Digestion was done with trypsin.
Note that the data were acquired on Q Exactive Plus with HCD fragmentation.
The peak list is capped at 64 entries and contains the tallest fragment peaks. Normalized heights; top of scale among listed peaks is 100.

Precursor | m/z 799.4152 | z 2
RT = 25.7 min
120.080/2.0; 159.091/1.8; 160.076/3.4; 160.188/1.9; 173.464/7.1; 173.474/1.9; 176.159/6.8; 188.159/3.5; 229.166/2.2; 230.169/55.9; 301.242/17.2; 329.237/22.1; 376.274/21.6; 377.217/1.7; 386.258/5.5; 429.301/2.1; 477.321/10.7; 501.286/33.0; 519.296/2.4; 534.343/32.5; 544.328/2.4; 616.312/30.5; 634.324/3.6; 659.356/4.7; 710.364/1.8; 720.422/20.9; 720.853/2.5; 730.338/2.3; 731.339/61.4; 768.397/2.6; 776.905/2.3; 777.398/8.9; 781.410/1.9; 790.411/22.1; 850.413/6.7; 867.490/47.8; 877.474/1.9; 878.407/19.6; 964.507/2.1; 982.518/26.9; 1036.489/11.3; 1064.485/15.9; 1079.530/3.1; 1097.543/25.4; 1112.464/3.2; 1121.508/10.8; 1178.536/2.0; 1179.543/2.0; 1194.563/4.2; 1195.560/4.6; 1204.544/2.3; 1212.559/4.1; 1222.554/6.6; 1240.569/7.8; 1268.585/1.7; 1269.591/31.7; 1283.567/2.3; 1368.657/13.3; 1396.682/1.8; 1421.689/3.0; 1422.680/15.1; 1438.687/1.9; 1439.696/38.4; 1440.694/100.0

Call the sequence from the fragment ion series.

The precursor, m/z 799.4152 with charge state 2+, has neutral mass 1596.816 Da.

y series, C-terminal residue first, counted from water plus a proton (19.018):
y1 376.274: +357.256 = K(+229.16)
y2 477.321: +101.047 = T
y3 534.343: +57.022 = G
y4 720.422: +186.079 = W
y5 867.490: +147.068 = F
y6 982.518: +115.028 = D
y7 1097.543: +115.025 = D
y8 1212.559: +115.016 = D
y9 1269.591: +57.032 = G
MH+ minus the last y ion: 328.23 = V with the terminal +229.16

b series | from N-terminus | start H+ (1.007):
b1 329.237: +328.230 = V with the terminal +229.16
b2 386.258: +57.021 = G
b3 501.286: +115.028 = D
b4 616.312: +115.026 = D
b5 731.339: +115.027 = D
b6 878.407: +147.068 = F
b7 1064.485: +186.078 = W
b8 1121.508: +57.023 = G
b9 1222.554: +101.046 = T
What is left from the last b ion to MH+ less water: 357.26 = K(+229.16)

The matching sequence is [TMT6plex]-VGDDDFWGTK[TMT6plex], which has a calculated mass of 1596.819 Da.

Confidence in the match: 0.99
Assigned peaks: 120.080: F immonium, 159.091: W immonium, 230.169: cleaved tag, 301.242: a1, 329.237: b1, 376.274: y1, 386.258: b2, 477.321: y2, 501.286: b3, 534.343: y3, 616.312: b4, 720.422: y4, 731.339: b5, 790.411: prec-H2O++, 850.413: a6, 867.490: y5, 878.407: b6, 964.507: y6-H2O, 982.518: y6, 1036.489: a7, 1064.485: b7, 1079.530: y7-H2O, 1097.543: y7, 1121.508: b8, 1194.563: y8-H2O, 1195.560: y8-H2O M+1, 1204.544: b9-H2O, 1212.559: y8, 1222.554: b9, 1269.591: y9